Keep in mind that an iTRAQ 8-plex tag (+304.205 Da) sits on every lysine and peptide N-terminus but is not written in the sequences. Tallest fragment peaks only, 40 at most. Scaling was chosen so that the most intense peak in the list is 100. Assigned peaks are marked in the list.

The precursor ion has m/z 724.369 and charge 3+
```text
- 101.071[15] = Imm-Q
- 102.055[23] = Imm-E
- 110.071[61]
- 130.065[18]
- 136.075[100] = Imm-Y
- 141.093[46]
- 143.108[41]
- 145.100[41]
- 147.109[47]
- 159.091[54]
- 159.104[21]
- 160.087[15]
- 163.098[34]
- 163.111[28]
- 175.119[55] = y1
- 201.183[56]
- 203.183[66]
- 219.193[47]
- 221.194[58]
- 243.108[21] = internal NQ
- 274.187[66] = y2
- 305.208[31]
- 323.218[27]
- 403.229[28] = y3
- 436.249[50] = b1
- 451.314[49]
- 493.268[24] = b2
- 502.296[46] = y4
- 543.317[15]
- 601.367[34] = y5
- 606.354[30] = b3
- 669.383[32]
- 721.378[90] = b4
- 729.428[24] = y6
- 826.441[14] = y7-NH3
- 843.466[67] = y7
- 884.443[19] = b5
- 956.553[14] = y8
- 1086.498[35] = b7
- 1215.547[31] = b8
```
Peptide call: MGLDYSDEINQVVEVR (prob. 0.99)
Modified residues: only the fixed ones | Molecular formula: C86[13C]7H151N24[15N]O32S | Calculated monoisotopic mass: 2170.0883 Da | Share of listed intensity explained: 50% | Observed mass: 2170.085 Da | Cleavage: one end was not made by the enzyme | Order not fixed by the main ion series: S6-D7

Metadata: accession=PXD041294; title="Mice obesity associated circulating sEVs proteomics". Sample conditions: organism: Mus musculus; strain: C57BL/6; material: circulating small extracellular vesicles from blood; extract: ultracentrifugation-purified small extracellular vesicles, tryptic peptides; diet: control diet and high fat diet samples mixed (iTRAQ). Protein cleavage by trypsin. Source instrument: Q Exactive.